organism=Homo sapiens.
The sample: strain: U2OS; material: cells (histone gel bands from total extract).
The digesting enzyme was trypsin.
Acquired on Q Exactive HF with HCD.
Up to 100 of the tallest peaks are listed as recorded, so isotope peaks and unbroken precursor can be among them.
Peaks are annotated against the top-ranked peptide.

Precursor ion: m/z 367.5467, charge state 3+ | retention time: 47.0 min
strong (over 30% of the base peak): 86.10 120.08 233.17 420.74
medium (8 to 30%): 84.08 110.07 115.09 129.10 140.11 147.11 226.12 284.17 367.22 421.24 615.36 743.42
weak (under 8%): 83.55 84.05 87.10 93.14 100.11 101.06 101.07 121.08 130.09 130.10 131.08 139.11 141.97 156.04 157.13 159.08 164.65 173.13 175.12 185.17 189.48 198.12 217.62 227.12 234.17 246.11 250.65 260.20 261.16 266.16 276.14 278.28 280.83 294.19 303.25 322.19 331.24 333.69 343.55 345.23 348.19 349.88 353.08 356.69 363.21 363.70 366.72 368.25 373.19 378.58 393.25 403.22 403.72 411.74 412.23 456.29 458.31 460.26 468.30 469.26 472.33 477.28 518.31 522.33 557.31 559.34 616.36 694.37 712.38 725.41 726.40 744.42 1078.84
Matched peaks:
m/z 147.11: y1 +K
m/z 284.17: y2 +H
m/z 468.30: y3 +K[Propionyl]
m/z 615.36: y4 +F
m/z 743.42: y5 +Q
m/z 420.74: y6++ +P
m/z 280.83: y6+++
m/z 477.28: y7++ +L
m/z 261.16: b2 +FL
m/z 129.10: y1-H2O
m/z 130.09: y1-NH3
m/z 266.16: y2-H2O
m/z 726.40: y5-NH3
m/z 363.70: y5-NH3++
m/z 412.23: y6-NH3++
m/z 469.26: b7-NH3++
m/z 233.17: a2
m/z 198.12: int. PQ-CO
m/z 226.12: int. PQ
m/z 294.19: int. K[Propionyl]H-CO
m/z 322.19: int. K[Propionyl]H
m/z 373.19: int. PQF
m/z 557.31: int. PQFK[Propionyl]
m/z 694.37: int. PQFK[Propionyl]H
m/z 84.05: imm. Q-NH3
m/z 84.08: imm. K-NH3
m/z 86.10: imm. L/I
m/z 101.07: imm. Q
m/z 110.07: imm. H
m/z 120.08: imm. F
m/z 87.10: imm. L/I isotope
m/z 121.08: imm. F isotope
m/z 227.12: int. PQ isotope
m/z 234.17: a2 isotope
m/z 421.24: y6++ isotope
m/z 616.36: y4 isotope
m/z 744.42: y5 isotope
Leading candidate: FLPQFK[Propionyl]HK (confidence 0.90)
Mods: propionylation on K6
Formula: C55H81N13O11
Intensity explained: 71%
Protein match: KRR1 small subunit processome component homolog (KRR1, Q13601)
Organism: Homo sapiens
Stretches of unproven order: none